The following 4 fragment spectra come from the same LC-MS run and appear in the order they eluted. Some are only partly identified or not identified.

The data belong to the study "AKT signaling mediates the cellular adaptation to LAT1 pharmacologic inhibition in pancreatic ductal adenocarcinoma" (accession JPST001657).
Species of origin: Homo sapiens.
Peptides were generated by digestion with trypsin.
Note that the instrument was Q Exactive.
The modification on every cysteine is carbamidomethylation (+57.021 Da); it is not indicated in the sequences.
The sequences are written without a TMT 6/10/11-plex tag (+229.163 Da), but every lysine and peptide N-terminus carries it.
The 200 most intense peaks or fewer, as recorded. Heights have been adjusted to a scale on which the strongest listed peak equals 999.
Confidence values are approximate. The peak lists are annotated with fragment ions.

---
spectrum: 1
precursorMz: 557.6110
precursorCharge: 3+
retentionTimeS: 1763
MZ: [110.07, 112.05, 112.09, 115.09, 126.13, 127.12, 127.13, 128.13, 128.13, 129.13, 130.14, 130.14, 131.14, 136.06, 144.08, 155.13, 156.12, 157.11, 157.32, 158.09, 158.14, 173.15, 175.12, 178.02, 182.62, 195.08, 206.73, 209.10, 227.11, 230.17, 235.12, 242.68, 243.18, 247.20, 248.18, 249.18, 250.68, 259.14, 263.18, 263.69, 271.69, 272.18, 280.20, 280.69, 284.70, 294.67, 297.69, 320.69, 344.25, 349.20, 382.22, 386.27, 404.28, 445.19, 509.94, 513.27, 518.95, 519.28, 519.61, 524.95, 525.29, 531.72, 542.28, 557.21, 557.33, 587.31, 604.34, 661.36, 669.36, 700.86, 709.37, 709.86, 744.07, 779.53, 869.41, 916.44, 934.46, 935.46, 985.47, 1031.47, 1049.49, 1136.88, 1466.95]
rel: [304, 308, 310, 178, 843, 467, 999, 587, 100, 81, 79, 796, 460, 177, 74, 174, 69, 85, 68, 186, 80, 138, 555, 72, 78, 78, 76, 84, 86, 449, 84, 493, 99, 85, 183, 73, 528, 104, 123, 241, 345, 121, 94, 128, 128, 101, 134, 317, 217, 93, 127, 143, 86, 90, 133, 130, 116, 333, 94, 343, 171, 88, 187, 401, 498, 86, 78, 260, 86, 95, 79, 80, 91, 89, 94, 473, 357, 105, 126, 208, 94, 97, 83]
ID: no peptide assigned

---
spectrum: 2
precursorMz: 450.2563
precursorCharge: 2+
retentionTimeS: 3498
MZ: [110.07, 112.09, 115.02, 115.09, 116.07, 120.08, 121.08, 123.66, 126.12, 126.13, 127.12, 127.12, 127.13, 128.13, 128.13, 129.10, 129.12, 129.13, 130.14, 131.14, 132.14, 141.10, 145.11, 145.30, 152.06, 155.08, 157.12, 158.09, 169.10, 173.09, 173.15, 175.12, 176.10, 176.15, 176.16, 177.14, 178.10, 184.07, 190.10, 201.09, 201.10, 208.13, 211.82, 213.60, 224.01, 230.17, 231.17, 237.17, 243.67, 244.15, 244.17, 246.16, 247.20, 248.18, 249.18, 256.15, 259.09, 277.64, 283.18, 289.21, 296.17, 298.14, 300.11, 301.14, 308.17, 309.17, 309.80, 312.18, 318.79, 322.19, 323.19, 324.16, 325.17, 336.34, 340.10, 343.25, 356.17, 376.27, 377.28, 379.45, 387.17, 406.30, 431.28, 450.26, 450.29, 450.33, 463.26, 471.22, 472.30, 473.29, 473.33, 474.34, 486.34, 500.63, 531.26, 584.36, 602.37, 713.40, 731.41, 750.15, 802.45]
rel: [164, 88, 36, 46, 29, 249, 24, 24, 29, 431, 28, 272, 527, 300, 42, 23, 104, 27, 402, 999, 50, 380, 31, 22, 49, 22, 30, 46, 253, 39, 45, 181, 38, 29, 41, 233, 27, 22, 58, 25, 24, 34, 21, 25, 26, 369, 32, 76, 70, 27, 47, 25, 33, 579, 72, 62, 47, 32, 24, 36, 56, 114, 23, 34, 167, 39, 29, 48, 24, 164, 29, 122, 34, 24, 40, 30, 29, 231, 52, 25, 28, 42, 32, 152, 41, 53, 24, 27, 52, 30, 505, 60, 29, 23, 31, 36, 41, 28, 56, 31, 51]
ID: no reliable match

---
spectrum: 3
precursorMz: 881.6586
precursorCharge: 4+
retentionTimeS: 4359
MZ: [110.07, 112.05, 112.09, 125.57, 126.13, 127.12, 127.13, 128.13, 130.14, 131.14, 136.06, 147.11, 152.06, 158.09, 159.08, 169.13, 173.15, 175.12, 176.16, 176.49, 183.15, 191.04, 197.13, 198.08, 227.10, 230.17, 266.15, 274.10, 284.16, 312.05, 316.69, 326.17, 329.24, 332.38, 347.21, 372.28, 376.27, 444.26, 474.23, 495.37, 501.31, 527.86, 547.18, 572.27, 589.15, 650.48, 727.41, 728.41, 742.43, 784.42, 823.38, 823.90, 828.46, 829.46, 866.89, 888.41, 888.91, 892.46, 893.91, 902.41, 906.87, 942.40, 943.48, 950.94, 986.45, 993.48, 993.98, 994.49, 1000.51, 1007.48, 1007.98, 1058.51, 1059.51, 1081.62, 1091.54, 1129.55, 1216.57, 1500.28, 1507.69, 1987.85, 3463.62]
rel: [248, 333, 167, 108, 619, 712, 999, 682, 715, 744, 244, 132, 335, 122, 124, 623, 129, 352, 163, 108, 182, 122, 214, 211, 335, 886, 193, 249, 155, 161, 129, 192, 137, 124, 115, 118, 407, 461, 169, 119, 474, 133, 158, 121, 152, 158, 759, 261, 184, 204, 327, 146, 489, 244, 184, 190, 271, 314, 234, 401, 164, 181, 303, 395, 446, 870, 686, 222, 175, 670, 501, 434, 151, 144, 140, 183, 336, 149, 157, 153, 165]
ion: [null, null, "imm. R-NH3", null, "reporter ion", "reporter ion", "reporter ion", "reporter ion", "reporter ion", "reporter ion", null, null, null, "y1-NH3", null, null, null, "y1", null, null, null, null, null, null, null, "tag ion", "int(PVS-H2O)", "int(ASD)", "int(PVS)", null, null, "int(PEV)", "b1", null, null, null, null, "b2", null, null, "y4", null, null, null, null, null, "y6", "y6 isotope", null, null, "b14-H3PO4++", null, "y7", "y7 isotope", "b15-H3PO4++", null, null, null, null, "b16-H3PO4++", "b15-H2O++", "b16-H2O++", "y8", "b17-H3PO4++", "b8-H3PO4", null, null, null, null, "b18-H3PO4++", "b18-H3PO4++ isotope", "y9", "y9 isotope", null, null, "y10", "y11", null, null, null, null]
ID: VDGET[Phospho]ASDSESRAESAPLPVSADDTPEVLNR (85%); alternatively VDGETAS[Phospho]DSESRAESAPLPVSADDTPEVLNR (10%)
Matched intensity: 59%
Bond coverage: 10 of 30

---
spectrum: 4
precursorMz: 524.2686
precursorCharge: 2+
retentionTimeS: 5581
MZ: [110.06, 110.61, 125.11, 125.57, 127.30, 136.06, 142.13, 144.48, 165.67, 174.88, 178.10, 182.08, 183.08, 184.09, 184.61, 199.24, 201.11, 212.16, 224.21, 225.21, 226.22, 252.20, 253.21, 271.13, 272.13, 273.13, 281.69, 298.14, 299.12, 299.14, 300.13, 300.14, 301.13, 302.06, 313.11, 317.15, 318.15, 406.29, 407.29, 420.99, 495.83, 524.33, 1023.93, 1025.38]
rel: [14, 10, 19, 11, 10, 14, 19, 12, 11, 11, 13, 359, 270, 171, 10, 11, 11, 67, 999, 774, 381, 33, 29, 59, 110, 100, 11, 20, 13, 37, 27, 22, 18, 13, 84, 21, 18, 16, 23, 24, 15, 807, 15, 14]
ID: none found